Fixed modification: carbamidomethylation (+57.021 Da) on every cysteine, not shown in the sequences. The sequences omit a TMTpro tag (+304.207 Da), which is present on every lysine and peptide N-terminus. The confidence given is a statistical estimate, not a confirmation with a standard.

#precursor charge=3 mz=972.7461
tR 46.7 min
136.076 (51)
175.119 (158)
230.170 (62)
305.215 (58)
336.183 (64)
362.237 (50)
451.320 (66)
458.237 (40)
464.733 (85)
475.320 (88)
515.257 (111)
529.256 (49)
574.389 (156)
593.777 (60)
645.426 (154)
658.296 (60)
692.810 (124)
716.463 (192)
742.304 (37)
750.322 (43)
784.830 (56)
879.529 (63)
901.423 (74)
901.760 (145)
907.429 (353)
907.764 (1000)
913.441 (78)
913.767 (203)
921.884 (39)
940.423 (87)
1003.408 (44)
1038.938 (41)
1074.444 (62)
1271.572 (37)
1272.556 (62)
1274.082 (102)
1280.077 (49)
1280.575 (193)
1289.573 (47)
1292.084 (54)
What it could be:
* GLVAAYS(ph)GESDS(ph)EEEQERGGPER 60%
* GLVAAYSGES(ph)DS(ph)EEEQERGGPER 40%
Same sequence; the site is what is uncertain.
Protein: RNA-binding protein 10 (RBM10, P98175)
Species: Homo sapiens
Observed mass: 2915.216 Da
Annotation, assuming the first:
| m/z | ion |
|---|---|
| 175.12 | y1 |
| 458.24 | y4 |
| 515.26 | y5 |
| 336.18 | y6++ |
| 464.73 | y8++ |
| 529.26 | y9++ |
| 593.78 | y10++ |
| 658.30 | y11++ |
| 362.24 | b1 |
| 475.32 | b2 |
| 574.39 | b3 |
| 645.43 | b4 |
| 716.46 | b5 |
| 879.53 | b6 |
| 692.81 | y12-H3PO4++ |
| 750.32 | y13-H3PO4++ |
| 136.08 | imm Y |
| 305.22 | whole tag |

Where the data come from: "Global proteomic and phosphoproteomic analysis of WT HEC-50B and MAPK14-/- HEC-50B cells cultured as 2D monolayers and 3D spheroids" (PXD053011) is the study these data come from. The analysed material came from Homo sapiens. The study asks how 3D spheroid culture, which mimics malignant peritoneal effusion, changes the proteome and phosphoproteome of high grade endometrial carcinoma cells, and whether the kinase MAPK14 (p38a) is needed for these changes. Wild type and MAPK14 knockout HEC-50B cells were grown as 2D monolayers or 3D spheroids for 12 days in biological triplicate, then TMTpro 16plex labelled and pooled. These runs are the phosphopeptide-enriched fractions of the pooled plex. Experimental condition: strain: HEC-50B; material: cells; time: 12 days culture; extract: phosphopeptides (Fe-NTA enrichment); mixed conditions: wild type and MAPK14 knockout, 2D monolayer and 3D spheroid; fraction: 4. Protease: trypsin. The peptide ions were fragmented by HCD; the mass spectrometer was Orbitrap Exploris 480.